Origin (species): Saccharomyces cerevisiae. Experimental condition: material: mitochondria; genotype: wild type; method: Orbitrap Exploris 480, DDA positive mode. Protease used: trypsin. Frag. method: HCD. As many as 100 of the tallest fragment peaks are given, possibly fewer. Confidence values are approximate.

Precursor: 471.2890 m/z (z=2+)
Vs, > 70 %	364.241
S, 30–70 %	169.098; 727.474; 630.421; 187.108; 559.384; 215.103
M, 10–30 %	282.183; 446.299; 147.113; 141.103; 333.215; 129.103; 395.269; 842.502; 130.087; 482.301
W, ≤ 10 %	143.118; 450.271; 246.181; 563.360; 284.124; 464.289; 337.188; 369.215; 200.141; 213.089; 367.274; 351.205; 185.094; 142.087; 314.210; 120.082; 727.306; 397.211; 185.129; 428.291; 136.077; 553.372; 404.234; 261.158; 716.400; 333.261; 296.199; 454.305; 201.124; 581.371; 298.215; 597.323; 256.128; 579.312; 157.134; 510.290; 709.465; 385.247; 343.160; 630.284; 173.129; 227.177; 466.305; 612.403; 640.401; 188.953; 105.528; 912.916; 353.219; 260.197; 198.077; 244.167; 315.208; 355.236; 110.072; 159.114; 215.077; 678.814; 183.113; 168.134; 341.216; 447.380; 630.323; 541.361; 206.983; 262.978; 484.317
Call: VDPAILSVK
Probability correct: 0.99
Modifications: none | Chemical formula: C43H76N10O13 | Precursor mass error: +4.4 ppm | Matched intensity: 85% | Cleavages seen: 8 of 8 | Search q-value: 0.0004 | Observed mass: 940.563 Da | Residues the ladder does not order: none
Annotation: 129.10 y1-H2O, 130.09 y1-NH3, 141.10 int(PA-CO), 147.11 y1, 157.13 int(AI-CO), 169.10 int(PA), 173.13 int(LS-CO), 183.11 int(LS-H2O), 185.09 int(DP-CO), 185.13 int(AI), 187.11 a2, 201.12 int(LS), 213.09 int(DP), 215.10 b2, 227.18 int(IL), 246.18 y2, 282.18 int(PAI), 284.12 int(DPA), 296.20 int(ILS-H2O), 298.22 int(AIL), 314.21 int(ILS), 333.22 y3, 355.24 y7-H2O^2, 364.24 y7^2, 385.25 int(AILS), 395.27 int(PAIL), 397.21 int(DPAI), 428.29 y4-H2O, 446.30 y4, 482.30 int(PAILS), 559.38 y5, 581.37 int(PAILSV), 630.42 y6, 709.47 y7-H2O, 727.47 y7, 842.50 y8